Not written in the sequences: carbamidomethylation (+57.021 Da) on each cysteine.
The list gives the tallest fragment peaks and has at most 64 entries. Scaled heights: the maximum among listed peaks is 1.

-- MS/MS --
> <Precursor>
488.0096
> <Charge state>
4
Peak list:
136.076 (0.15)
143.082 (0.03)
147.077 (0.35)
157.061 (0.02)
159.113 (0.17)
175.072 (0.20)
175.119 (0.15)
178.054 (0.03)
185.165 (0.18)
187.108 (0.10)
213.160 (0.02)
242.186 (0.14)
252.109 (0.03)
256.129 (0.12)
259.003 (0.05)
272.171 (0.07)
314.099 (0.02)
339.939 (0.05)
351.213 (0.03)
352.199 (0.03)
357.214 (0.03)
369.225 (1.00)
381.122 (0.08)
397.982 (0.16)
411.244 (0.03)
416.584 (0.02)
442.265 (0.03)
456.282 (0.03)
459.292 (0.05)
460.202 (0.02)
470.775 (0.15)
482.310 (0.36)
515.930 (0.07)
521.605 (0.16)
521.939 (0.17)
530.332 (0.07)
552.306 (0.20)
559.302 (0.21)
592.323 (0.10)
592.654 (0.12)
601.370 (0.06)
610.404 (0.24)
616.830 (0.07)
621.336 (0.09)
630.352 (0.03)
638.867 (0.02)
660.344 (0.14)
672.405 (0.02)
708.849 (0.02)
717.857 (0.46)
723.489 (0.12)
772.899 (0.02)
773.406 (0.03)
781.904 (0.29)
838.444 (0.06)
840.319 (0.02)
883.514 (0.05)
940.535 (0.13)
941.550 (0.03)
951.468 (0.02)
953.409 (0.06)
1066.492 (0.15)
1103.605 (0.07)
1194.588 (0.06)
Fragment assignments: 175.119 [y(1)] | 272.171 [y(2)] | 369.225 [y(3)] | 482.310 [y(4)] | 610.404 [y(5)] | 723.489 [y(6)] | 883.514 [y(7)] | 442.265 [y(7)++] | 940.535 [y(8)] | 470.775 [y(8)++] | 1103.605 [y(9)] | 552.306 [y(9)++] | 616.830 [y(10)++] | 660.344 [y(11)++] | 717.857 [y(12)++] | 781.904 [y(13)++] | 521.605 [y(13)+++] | 838.444 [y(14)++] | 559.302 [y(14)+++] | 621.336 [y(16)+++] | 175.072 [b(2)] | 630.352 [b(6)] | 351.213 [y(3)-H2O] | 352.199 [y(3)-NH3] | 708.849 [y(12)-H2O++] | 772.899 [y(13)-H2O++] | 157.061 [b(2)-H2O] | 256.129 [b(3)-H2O] | 147.077 [a(2)] | 159.113 [int SV-CO] | 185.165 [int VL-CO] | 187.108 [int SV] | 213.160 [int VL] | 242.186 [int LK] | 357.214 [int LKD] | 381.122 [int YGC] | 456.282 [int VLKD] | 460.202 [int KDSE] | 136.076 [imm(Y)] | 521.939 [y(13)+++ 13C] | 773.406 [y(13)-H2O++ 13C] | 941.550 [y(8) 13C]
Candidates, best first:
- SSVLKDSEYGCLKIPPR (high)
Molecular formula: C85H141N23O27S; Theoretical neutral mass: 1948.0088 Da; Precursor error: +0.3 ppm; Measured neutral mass: 1948.009 Da; Order not shown by the fragments: none

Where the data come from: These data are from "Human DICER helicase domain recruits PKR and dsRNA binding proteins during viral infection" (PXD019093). Organism(s): Homo sapiens. Conditions of this sample: material: cell lysate; treatment: Semliki forest virus infection; extract: anti-HA immunoprecipitation. MS used: Q Exactive.